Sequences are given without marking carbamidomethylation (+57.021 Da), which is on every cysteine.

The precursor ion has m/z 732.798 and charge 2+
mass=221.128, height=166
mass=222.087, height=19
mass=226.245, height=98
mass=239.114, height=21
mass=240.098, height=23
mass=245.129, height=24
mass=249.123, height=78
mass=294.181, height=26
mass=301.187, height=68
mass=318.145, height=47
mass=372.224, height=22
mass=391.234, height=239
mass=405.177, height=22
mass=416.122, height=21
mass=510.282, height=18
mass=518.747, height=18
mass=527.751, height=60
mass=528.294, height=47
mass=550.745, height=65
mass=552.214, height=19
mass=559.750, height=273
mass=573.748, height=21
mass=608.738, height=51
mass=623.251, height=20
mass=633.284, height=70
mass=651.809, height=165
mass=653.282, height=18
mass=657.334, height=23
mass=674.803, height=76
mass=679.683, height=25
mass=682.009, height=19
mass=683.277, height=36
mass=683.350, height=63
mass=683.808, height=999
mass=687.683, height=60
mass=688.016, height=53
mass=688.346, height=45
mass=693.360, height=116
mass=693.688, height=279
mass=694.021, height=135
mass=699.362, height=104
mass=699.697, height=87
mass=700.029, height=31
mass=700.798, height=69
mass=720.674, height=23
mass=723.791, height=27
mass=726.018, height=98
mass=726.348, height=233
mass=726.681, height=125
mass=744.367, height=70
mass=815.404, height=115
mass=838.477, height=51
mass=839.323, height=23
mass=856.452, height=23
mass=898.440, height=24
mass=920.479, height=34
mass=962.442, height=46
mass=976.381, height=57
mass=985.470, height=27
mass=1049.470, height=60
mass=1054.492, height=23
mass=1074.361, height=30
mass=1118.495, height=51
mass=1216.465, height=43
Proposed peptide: TFS[+79.9663]SM[+15.9949]ASEHPFK
Chance of being right: 99%
Explained intensity: 54%
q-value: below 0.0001
Observed mass: 1463.581 Da
Ion assignments: y2 +FK = 294.181; y3 +P = 391.234; y4 +H = 528.294; y5 +E = 657.334; y6 +S = 744.367; y7 +A = 815.404; y8 +M[+15.9949] = 962.442; y9 +S = 1049.470; y10 +S[+79.9663] = 1216.465; y10²⁺ = 608.738; b2 +TF = 249.123; b3 +S[+79.9663] = 416.122; b9 = 1074.361; y4-H2O = 510.282; y8-CH4SO = 898.440; y9-CH4SO = 985.470; y10-H3PO4 = 1118.495; y10-H3PO4²⁺ = 559.750; y11-H3PO4²⁺ = 633.284; b3-H3PO4 = 318.145; b4-H3PO4 = 405.177; b5-H3PO4 = 552.214; b6-H3PO4 = 623.251; b8-H3PO4 = 839.323; b9-H3PO4 = 976.381; a2 = 221.128; parent-H3PO4²⁺ = 683.808; parent-CH4SO²⁺ = 700.798; parent-H2O²⁺ = 723.791; internal PF = 245.129

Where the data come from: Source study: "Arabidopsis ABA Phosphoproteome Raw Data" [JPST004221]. Taxon: Arabidopsis thaliana. Experimental condition: strain: Col-0; genotype: wild type; material: root; treatment: abscisic acid (ABA); dose: 50 µM; time: 0 min; extract: phosphopeptide enrichment (HAMMOC). Protein cleavage by trypsin. Measured on Q Exactive (HCD).